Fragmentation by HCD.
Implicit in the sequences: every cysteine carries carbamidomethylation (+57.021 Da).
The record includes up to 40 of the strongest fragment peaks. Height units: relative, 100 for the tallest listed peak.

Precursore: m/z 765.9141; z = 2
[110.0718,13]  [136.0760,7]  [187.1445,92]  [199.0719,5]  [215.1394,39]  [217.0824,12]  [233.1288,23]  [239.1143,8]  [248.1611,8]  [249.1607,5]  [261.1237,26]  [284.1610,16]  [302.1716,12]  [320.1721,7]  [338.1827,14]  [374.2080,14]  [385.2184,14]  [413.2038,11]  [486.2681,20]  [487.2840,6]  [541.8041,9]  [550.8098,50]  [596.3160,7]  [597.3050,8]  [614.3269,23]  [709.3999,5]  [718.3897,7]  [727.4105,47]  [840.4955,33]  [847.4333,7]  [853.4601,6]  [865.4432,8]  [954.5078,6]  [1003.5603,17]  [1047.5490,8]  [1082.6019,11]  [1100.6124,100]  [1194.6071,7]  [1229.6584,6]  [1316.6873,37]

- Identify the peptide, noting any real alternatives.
  - TISEPYIIQTHTK - 0.99

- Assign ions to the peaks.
  imm. H 110.0718; imm. Y 136.0760; a2 187.1445; internal-SE-18 199.0719; b2 215.1394; internal-SE 217.0824; internal-PY-28 233.1288; internal-TH 239.1143; y2 248.1611; internal-PY 261.1237; b3-18 284.1610; b3 302.1716; internal-PYI 374.2080; y3 385.2184; b4-18 413.2038; y4 486.2681; y9-18^2+ 541.8041; y9^2+ 550.8098; y5-18 596.3160; y5-17 597.3050; y5 614.3269; y6-18 709.3999; y6 727.4105; y7 840.4955; y8 1003.5603; y9-18 1082.6019; y9 1100.6124; y10 1229.6584; y11 1316.6873

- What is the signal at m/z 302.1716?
  Peak at m/z 302.1716, assigned b3: the first 3 residues (TIS), charge 1+.

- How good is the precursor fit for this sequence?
  The calculated value is m/z 765.9118, and the resulting error is +3.1 ppm.

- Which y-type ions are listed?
  y2, y3, y4, y5, y6, y7, y8, y9, y10 and y11.